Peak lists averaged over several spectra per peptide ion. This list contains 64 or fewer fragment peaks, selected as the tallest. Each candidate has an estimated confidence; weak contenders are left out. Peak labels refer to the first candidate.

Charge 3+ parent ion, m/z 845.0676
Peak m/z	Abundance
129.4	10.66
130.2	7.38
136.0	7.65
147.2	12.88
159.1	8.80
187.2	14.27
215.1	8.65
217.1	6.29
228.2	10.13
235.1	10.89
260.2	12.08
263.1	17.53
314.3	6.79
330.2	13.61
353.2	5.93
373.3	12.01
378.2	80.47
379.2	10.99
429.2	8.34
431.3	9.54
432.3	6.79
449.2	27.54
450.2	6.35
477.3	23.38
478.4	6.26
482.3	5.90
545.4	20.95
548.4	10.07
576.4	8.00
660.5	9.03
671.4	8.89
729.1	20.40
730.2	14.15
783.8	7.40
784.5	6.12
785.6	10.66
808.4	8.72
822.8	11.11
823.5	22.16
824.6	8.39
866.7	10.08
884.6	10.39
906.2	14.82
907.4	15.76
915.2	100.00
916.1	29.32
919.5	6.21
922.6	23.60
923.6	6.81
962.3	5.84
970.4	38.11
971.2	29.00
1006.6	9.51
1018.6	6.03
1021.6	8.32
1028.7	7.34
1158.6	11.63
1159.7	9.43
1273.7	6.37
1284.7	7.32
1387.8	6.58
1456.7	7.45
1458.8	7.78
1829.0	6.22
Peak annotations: 147.2 y1; 159.1 W immonium; 187.2 y3(2+); 235.1 a2; 260.2 y2; 263.1 b2; 353.2 b6(2+); 373.3 y3; 378.2 b3; 379.2 b3 iso1; 449.2 a4; 477.3 b4; 478.4 b4 iso1; 545.4 y5; 576.4 b5; 660.5 y6; 822.8 y14(2+); 823.5 y7; 824.6 y7 iso1; 866.7 y15(2+); 915.2 y16(2+); 922.6 y8; 923.6 y8 iso1; 970.4 y17-H2O(2+); 1021.6 y9; 1158.6 y10; 1159.7 y10 iso1; 1273.7 y11; 1387.8 y12; 1458.8 y13; 1829.0 y16
Interpretation: FDDVVQ[Deamidated]PSWANDHVVYDGDLLK
Probability: 0.99
Mods: deamidation on Q6 | Explained intensity: 62% | Bond coverage: 19 of 21

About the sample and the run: The sample material stems from Zea mays. Fragmentation type: HCD. Expect fragment mass errors of up to 0.5 m/z.